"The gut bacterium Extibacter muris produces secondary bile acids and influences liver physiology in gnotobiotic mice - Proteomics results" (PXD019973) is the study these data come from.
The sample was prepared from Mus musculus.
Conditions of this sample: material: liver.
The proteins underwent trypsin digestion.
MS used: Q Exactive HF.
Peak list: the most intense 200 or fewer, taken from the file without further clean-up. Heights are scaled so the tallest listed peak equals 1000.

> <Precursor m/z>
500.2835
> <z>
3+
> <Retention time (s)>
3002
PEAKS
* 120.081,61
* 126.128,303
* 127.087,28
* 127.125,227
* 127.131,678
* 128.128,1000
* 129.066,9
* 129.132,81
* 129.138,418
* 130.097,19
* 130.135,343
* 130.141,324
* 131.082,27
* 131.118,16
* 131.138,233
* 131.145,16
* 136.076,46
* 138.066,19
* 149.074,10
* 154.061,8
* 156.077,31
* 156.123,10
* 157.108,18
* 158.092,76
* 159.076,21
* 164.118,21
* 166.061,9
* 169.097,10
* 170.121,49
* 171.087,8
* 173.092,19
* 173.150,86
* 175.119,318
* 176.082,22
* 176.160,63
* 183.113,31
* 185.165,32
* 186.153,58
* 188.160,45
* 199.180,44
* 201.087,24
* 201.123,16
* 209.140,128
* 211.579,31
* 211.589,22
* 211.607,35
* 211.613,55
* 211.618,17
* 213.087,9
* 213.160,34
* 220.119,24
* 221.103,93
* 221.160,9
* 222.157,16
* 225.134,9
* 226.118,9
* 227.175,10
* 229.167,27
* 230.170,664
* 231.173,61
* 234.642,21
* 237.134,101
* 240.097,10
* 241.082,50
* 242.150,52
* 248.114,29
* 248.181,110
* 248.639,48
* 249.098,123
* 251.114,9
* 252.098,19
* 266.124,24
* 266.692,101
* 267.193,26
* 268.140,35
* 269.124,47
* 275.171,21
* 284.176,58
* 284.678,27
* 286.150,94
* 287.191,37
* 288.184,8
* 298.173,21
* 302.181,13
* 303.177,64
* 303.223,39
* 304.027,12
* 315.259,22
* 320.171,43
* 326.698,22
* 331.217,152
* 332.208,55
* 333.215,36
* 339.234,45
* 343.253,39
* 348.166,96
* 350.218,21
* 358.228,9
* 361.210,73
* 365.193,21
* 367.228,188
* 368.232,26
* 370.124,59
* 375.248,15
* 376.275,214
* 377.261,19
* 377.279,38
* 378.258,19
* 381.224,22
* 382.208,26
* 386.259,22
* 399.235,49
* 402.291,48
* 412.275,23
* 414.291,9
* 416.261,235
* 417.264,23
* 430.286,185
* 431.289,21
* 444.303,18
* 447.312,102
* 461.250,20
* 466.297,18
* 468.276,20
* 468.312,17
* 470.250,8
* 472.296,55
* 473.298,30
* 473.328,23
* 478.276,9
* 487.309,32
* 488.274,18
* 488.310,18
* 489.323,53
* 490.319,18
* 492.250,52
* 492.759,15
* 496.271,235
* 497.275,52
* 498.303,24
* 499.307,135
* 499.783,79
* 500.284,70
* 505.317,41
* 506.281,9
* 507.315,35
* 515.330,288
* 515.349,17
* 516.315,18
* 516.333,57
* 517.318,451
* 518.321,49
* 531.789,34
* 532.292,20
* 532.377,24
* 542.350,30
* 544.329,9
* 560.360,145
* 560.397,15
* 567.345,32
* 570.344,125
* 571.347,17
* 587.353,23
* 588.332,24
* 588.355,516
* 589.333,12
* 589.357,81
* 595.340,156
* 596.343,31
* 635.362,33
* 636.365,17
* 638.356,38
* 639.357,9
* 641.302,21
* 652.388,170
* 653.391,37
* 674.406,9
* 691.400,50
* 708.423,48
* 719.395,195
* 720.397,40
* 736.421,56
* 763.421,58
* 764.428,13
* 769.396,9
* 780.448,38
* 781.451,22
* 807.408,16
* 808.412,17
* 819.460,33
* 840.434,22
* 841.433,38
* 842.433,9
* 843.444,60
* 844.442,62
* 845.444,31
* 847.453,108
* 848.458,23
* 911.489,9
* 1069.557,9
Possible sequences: {"(+229.16)-TVSAMQHVLQR": 0.99}
Calculated mass: 1497.8289 Da | Error: -0.1 ppm | Bonds covered: 10 of 10 | Source protein: Pyridoxal kinase (Pdxk, Q8K183) | Organism: Mus musculus | Neutral mass: 1497.829 Da | Order taken from the database: none
Assignments: y1 (175.119) | y2 (303.177) | y3 (416.261) | y4 (515.330) | y5 (652.388) | y5++ (326.698) | y6 (780.448) | y7 (911.489) | y9 (1069.557) | b1 (331.217) | b2 (430.286) | b3 (517.318) | b4 (588.355) | b5 (719.395) | b6 (847.453) | b7++ (492.759) | y1-H2O (157.108) | y1-NH3 (158.092) | y2-NH3 (286.150) | y3-NH3 (399.235) | y4-NH3 (498.303) | y5-NH3 (635.362) | y6-NH3 (763.421) | b2-H2O (412.275) | b4-H2O (570.344) | a1 (303.223) | a2 (402.291) | a3 (489.323) | a4 (560.360) | a5 (691.400) | a6 (819.460) | precursor+++ (500.284) | SA-CO internal (131.082) | SA internal (159.076) | VL-CO internal (185.165) | HV-CO internal (209.140) | VL internal (213.160) | HV internal (237.134) | LQ internal (242.150) | QH internal (266.124) | HVL internal (350.218) | QHV internal (365.193) | QHVL internal (478.276) | tag ion (230.170) | reporter ion (126.128) | reporter ion (127.125) | reporter ion (127.131) | reporter ion (128.128) | reporter ion (129.132) | reporter ion (129.138) | reporter ion (130.135) | reporter ion (130.141) | reporter ion (131.138) | reporter ion (131.145) | tag ion isotope (231.173) | y3 isotope (417.264) | b2 isotope (431.289) | y4 isotope (516.333) | b3 isotope (518.321) | b4-H2O isotope (571.347) | b4 isotope (589.357) | y5-NH3 isotope (636.365) | y5 isotope (653.391) | b5 isotope (720.397) | y6-NH3 isotope (764.428) | y6 isotope (781.451) | b6 isotope (848.458)